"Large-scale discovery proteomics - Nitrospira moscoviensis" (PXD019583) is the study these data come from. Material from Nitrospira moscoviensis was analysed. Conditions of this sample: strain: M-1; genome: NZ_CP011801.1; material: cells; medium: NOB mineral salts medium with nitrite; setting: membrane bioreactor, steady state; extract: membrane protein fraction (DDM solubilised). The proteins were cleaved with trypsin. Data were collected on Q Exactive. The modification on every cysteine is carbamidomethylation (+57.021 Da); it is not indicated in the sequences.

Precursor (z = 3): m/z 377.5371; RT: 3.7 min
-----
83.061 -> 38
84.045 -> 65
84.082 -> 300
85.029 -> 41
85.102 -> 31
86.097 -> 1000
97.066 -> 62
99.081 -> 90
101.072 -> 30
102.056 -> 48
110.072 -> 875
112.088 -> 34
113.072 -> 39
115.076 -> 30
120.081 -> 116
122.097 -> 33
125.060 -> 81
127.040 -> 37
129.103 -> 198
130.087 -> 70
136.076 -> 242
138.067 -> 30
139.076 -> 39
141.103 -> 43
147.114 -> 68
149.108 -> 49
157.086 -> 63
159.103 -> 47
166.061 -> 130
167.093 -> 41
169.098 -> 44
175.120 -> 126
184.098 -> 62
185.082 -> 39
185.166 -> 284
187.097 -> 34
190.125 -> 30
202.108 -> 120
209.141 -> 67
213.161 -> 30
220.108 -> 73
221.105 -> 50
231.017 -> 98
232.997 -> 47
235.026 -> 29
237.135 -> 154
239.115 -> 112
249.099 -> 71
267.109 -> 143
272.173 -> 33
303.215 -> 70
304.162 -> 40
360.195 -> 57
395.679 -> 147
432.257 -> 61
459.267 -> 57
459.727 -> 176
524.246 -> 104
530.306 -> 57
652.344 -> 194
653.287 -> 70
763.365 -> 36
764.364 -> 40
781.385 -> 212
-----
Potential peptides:
#1 LVHEGYERK (confidence 0.99)
Mass error: +1.3 ppm
Intensity explained: 65%
Backbone bonds with an ion: 6 of 8
Residues the ladder does not order: L1-V2, G5-Y6
Ions assigned:
- 84.045: imm. E-H2O
- 84.082: imm. K-NH3
- 86.097: imm. L/I
- 102.056: imm. E
- 110.072: imm. H
- 112.088: imm. R-NH3
- 129.103: y1-H2O
- 130.087: y1-NH3
- 136.076: imm. Y
- 147.114: y1
- 185.166: a2
- 209.141: int. VH-CO
- 213.161: b2
- 237.135: int. VH
- 239.115: int. HE-CO
- 249.099: int. HE-H2O
- 267.109: int. HE
- 303.215: y2
- 432.257: y3
- 459.727: y7²⁺
- 652.344: y5
- 764.364: y6-NH3
- 781.385: y6